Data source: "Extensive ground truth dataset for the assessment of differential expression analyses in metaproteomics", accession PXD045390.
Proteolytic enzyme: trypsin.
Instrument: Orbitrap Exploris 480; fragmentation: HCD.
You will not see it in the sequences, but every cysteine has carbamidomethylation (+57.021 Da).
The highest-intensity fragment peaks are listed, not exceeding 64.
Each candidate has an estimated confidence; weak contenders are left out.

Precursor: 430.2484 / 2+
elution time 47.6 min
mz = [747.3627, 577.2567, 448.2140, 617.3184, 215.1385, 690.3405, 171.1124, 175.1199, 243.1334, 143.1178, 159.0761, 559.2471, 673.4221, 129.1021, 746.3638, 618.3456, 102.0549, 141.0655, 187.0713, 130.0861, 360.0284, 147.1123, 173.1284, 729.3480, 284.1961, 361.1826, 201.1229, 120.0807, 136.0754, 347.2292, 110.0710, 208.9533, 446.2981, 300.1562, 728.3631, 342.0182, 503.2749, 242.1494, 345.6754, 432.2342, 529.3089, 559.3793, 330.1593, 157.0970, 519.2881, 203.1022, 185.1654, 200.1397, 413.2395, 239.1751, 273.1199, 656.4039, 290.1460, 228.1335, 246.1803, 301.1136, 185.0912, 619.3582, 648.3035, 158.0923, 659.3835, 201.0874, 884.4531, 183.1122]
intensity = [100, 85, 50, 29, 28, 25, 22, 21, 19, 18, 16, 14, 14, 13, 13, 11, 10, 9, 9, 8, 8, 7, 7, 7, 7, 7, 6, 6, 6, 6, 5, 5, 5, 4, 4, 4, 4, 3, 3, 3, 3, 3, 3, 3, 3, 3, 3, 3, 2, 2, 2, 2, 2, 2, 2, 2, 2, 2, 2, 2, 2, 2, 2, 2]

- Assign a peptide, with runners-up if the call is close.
  GENLVTVK (99%)

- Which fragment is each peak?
  y4-NH3++ 215.1385
a2 159.0761
y6 673.4221
y1-H2O 129.1021
imm E 102.0549
b2 187.0713
y1-NH3 130.0861
y1 147.1123
y3 347.2292
y4 446.2981
y5 559.3793
a3 273.1199
y2 246.1803
b3 301.1136
Apparently also in the isolation window: LGIESADR [z=2] - b2 171.1124, y1 175.1199, b3 284.1961, y2 290.1460, y3 361.1826, b4 413.2395, y4 448.2140, y5 577.2567, y6 690.3405, y7 747.3627